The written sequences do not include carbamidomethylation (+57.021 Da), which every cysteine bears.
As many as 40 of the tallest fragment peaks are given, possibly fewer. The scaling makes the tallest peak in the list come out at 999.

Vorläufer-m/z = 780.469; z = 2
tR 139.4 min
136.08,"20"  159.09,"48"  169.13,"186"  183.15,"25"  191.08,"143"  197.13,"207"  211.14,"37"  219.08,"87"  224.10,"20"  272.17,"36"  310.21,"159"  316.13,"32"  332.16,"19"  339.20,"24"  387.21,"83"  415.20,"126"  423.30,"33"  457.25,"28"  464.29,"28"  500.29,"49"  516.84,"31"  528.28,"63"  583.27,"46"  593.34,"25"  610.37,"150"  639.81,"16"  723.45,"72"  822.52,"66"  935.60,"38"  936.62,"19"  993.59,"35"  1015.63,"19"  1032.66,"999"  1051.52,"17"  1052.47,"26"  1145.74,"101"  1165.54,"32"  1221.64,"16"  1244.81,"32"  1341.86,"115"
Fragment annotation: 169.13 int(PV-CO), 183.15 int(LP-CO), 191.08 a2, 197.13 int(PV), 211.14 int(LP), 219.08 b2, 272.17 y2, 310.21 int(PVL), 316.13 b3, 339.20 int(PLQ), 387.21 a4, 415.20 b4, 423.30 int(VLPL), 464.29 b5-CH4SO, 500.29 a5, 516.84 y9++, 528.28 b5, 593.34 y5-NH3, 610.37 y5, 723.45 y6, 822.52 y7, 935.60 y8, 1015.63 y9-NH3, 1032.66 y9, 1145.74 y10, 1244.81 y11, 1341.86 y12
Suggested sequence: M[Oxidation]APVLPLVLPLQPR
Est. probability: 99%
Modifications: oxidation on M1
Elemental formula: C73H126N18O17S
Share of listed intensity explained: 90%
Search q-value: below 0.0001
Protein: Rod outer segment membrane protein 1 (ROM1, Q03395)
Protein positions: 1-14
Taxon: Homo sapiens
Precursor neutral mass: 1558.923 Da
Residues the ladder does not order: M1-A2, P10-Q12, P13-R14

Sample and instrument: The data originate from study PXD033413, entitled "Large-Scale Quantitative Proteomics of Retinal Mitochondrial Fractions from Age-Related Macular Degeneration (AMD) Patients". Derived from Homo sapiens. Sample details: material: retinal pigment epithelium, organelle-enriched fraction; clinical group: early AMD (Minnesota Grading System stage 2). The protein sample was treated with trypsin for digestion. The experiment used Orbitrap Fusion Lumos as its mass spectrometer.